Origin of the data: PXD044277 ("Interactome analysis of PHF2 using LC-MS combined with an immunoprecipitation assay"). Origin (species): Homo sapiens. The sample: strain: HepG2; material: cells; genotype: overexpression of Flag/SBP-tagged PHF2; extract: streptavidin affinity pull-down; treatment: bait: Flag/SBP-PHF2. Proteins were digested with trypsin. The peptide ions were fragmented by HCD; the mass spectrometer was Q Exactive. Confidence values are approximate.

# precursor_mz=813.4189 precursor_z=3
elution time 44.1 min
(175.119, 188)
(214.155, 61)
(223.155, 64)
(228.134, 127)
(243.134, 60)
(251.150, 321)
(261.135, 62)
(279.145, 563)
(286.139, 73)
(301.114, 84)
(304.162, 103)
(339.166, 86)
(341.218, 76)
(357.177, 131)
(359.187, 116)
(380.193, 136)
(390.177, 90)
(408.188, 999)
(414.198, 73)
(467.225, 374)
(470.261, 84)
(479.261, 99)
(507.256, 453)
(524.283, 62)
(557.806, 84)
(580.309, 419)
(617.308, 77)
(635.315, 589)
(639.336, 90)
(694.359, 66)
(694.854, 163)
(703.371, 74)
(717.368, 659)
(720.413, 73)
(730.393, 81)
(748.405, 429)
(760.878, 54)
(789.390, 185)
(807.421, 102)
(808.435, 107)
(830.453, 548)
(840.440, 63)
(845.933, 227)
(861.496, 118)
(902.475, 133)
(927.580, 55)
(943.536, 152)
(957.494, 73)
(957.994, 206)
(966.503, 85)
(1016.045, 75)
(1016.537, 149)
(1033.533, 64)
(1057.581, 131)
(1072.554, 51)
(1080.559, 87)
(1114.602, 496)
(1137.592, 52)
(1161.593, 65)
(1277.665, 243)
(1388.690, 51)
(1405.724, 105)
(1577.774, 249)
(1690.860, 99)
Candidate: [+27.9949]-HIEVQILGDQYGNILHLYER (fairly high, 90%)
Monoisotopic mass: 2437.2390 Da; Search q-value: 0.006; Neutral mass: 2437.235 Da
Peak annotations:
(175.119, 188) "y_1"
(214.155, 61) "unknown"
(223.155, 64) "unknown"
(228.134, 127) "int. VQ"
(243.134, 60) "int. IE"
(251.150, 321) "a_2"
(261.135, 62) "b_2-H2O"
(279.145, 563) "b_2"
(286.139, 73) "int. LGD"
(301.114, 84) "int. GDQ"
(304.162, 103) "y_2"
(339.166, 86) "int. EVQ-H2O"
(341.218, 76) "int. VQI"
(357.177, 131) "int. EVQ"
(359.187, 116) "y_5^2"
(380.193, 136) "a_3"
(390.177, 90) "b_3-H2O"
(408.188, 999) "b_3"
(414.198, 73) "int. LGDQ"
(467.225, 374) "y_3"
(470.261, 84) "int. IEVQ"
(479.261, 99) "a_4"
(507.256, 453) "b_4"
(524.283, 62) "unknown"
(557.806, 84) "y_9^2"
(580.309, 419) "y_4"
(617.308, 77) "b_5-H2O"
(635.315, 589) "b_5"
(639.336, 90) "y_10^2"
(694.359, 66) "y_11-H2O^2"
(694.854, 163) "y_11-NH3^2"
(703.371, 74) "y_11^2"
(717.368, 659) "y_5"
(720.413, 73) "unknown"
(730.393, 81) "b_6-H2O"
(748.405, 429) "b_6"
(760.878, 54) "y_12^2"
(789.390, 185) "y_13^2"
(807.421, 102) "precursor-H2O^3"
(808.435, 107) "unknown"
(830.453, 548) "y_6"
(840.440, 63) "unknown"
(845.933, 227) "y_14^2"
(861.496, 118) "unknown"
(902.475, 133) "y_15^2"
(927.580, 55) "unknown"
(943.536, 152) "y_7"
(957.494, 73) "y_16-H2O^2"
(957.994, 206) "y_16-NH3^2"
(966.503, 85) "y_16^2"
(1016.045, 75) "y_17^2"
(1016.537, 149) "unknown"
(1033.533, 64) "b_9"
(1057.581, 131) "y_8"
(1072.554, 51) "unknown"
(1080.559, 87) "y_18^2"
(1114.602, 496) "y_9"
(1137.592, 52) "unknown"
(1161.593, 65) "b_10"
(1277.665, 243) "y_10"
(1388.690, 51) "y_11-NH3"
(1405.724, 105) "y_11"
(1577.774, 249) "y_13"
(1690.860, 99) "y_14"